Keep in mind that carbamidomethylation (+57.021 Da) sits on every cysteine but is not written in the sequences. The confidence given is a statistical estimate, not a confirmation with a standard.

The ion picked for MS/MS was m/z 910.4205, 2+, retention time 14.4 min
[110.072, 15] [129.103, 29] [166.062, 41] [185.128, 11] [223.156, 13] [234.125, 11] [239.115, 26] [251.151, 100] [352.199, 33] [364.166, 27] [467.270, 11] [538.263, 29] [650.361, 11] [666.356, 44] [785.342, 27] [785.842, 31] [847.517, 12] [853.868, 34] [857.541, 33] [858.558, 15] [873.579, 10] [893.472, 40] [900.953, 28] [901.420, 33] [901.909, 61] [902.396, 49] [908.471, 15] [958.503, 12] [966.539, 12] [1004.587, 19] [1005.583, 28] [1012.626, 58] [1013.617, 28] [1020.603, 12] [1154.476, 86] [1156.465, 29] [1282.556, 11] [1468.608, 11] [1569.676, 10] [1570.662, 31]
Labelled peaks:
- y3, 364.166
- y9, 1154.476
- y10, 1282.556
- y12, 1468.608
- y13, 1569.676
- y13(2+), 785.342
- y14(2+), 853.868
- b2, 251.151
- b3, 352.199
- b5, 538.263
- b6, 666.356
- y1-18, 129.103
- b8-18, 908.471
- a2, 223.156
- prec-18(2+), 901.420
- prec-17(2+), 901.909
- internal-HT, 239.115
- imm H, 110.072
- y13(2+) iso1, 785.842
Candidates:
1. IHTGEKPYQCNQCGK | fairly high, 90%
Modifications: only the fixed ones; Elemental formula: C75H118N24O25S2; Calculated monoisotopic mass: 1818.8141 Da; Bond coverage: 6 of 14; Measured neutral mass: 1818.826 Da; Stretches of unproven order: G4-E5, P7-Q12, C13-K15

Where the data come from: The sample derives from Homo sapiens. Conditions of this sample: extract: whole proteome; method: triplex SILAC (light/medium/heavy), basic reversed-phase fractionation, Q Exactive; silac mix: light DMSO, medium lenalidomide 1 uM, heavy lenalidomide 10 uM; fraction: 14. Method used for fragmentation: HCD.